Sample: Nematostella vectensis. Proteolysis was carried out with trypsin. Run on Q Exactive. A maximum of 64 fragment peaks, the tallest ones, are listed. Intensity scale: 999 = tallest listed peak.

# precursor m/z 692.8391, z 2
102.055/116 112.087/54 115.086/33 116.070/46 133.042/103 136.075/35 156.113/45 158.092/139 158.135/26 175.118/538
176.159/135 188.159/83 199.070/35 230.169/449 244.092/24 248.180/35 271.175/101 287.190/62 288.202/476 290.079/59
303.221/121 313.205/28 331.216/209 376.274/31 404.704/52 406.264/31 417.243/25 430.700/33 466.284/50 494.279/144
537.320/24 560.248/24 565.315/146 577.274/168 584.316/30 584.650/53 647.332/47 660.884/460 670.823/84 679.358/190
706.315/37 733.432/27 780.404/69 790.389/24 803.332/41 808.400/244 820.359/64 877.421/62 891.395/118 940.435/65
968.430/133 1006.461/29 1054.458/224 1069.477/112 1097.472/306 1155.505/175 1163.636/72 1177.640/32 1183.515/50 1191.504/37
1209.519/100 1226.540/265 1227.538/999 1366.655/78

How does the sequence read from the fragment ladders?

The precursor is at m/z 692.8391, its charge is 2+, and its neutral mass is 1383.664 Da.

Reading the y ions from the C-terminus, with water plus a proton (19.018) as the start:
y1 175.118: +156.100 = R
y2 288.202: +113.084 = L/I
y3 417.243: +129.041 = E
y4 577.274: +160.031 = C(+57.02)
y5 706.315: +129.041 = E
y6 820.359: +114.044 = N
y7 891.395: +71.036 = A
y8 1054.458: +163.063 = Y
Delta (MH+ - last y): 330.21 = T with the terminal +229.16

b series, N-terminal residue first, counted from a proton (1.007):
b1 331.216: +330.209 = T with the terminal +229.16
b2 494.279: +163.063 = Y
b3 565.315: +71.036 = A
b4 679.358: +114.043 = N
b5 808.400: +129.042 = E
b6 968.430: +160.030 = C(+57.02)
b7 1097.472: +129.042 = E
The last b ion falls 269.19 short of MH+ minus water, which corresponds to tentatively L/I + R, order unknown

The peptide assignment is [TMT6plex]-TYANEC[Carbamidomethyl]ELR, for which the calculated mass is 1383.666 Da. Note that the steps do not separate L from I.

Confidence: 0.99
Explained peaks:
m/z 102.055: imm(E)
m/z 112.087: imm(R-NH3)
m/z 133.042: imm(C(cam))
m/z 136.075: imm(Y)
m/z 158.092: y1-NH3
m/z 175.118: y1
m/z 230.169: intact tag
m/z 244.092: int(NE)
m/z 271.175: y2-NH3
m/z 288.202: y2
m/z 290.079: int(EC[Carbamidomethyl])
m/z 303.221: a1
m/z 331.216: b1
m/z 417.243: y3
m/z 466.284: a2
m/z 494.279: b2
m/z 537.320: a3
m/z 560.248: y4-NH3
m/z 565.315: b3
m/z 577.274: y4
m/z 679.358: b4
m/z 706.315: y5
m/z 780.404: a5
m/z 790.389: b5-H2O
m/z 803.332: y6-NH3
m/z 808.400: b5
m/z 820.359: y6
m/z 891.395: y7
m/z 940.435: a6
m/z 968.430: b6
m/z 1054.458: y8
m/z 1069.477: a7
m/z 1097.472: b7